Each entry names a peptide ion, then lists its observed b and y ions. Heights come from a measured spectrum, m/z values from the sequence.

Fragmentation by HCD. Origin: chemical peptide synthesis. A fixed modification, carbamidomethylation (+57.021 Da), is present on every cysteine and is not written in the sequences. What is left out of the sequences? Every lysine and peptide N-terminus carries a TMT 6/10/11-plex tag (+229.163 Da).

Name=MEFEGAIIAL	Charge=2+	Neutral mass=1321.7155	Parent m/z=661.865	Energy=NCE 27
# mz,I,label
132.102,5,y1
203.139,19,y2
316.223,7,y3
429.307,2,y4
490.253,3,b2
637.322,1,b3
766.364,3,b4
823.386,11,b5
894.423,81,b6
1007.507,100,b7
1120.591,14,b8
1191.628,2,b9
$$$$

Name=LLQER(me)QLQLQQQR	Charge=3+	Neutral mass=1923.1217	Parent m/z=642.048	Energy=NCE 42
# mz,I,label
175.119,100,y1
303.178,16,y2
343.254,100,b1
431.236,21,y3
442.282,30,b5++
456.338,88,b2
506.311,15,b6++
559.295,35,y4
562.853,25,b7++
584.397,76,b3
606.352,41,y9++
626.882,88,b8++
670.873,6,y10++
672.379,37,y5
683.424,25,b9++
713.440,43,b4
734.903,10,y11++
747.454,32,b10++
791.445,26,y12++
800.437,33,y6
811.483,6,b11++
875.512,8,b12++
883.556,7,b5
913.521,21,y7
1041.580,20,y8
1252.757,5,b8
$$$$

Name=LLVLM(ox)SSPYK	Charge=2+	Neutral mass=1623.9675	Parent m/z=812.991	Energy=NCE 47
# mz,I,label
343.254,100,b1
376.276,33,y1
456.338,73,b2
539.339,6,y2
555.407,33,b3
636.392,23,y3
668.491,9,b4
723.424,8,y4
810.456,3,y5
$$$$